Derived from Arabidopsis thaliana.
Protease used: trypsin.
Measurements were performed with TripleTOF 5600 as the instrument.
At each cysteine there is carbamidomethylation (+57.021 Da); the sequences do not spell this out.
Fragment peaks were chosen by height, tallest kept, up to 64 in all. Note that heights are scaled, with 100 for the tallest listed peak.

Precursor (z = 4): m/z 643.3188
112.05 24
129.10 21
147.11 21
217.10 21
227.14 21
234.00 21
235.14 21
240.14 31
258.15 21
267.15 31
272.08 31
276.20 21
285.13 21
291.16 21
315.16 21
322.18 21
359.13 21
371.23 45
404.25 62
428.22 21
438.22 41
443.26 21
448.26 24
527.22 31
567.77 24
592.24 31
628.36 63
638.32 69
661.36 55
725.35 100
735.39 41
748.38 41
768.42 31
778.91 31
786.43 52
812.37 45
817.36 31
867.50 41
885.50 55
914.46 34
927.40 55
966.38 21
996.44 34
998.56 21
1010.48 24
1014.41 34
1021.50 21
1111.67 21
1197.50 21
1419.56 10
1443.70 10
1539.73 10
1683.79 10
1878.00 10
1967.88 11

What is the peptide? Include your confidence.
{"KKEELGTVILDEGGSSDSSSM[Oxidation]IGSK": "very high, 99%"}

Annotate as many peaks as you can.
725.35 is y7+, 638.32 is y6+, 628.36 is b5+, 404.25 is y4+, 927.40 is y9+, 885.50 is b8+, 786.43 is b7+, 812.37 is y8+, 371.23 is b10+++, 735.39 is b14++, 748.38 is y8-CH4SO+, 867.50 is b8-H2O+, 914.46 is b18-H2O++, 996.44 is y10-H2O+, 768.42 is b7-H2O+, 778.91 is b15++, 1010.48 is b20++, 129.10 is b2++, 147.11 is y1+, 258.15 is b4++, 291.16 is y3+, 443.26 is b8++, 1111.67 is b10+, 1197.50 is y13-H2O+

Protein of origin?
HSR201 like protein (At4g15390, Q0WLD8), residues 336 to 360; it is shared, with other genes numbering 2.

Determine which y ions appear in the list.
y1, y3, y4, y6, y7, y8 and y9.

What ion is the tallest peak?
m/z 725.35 is y7+: the last 7 residues (SSMIGSK), charge 1+.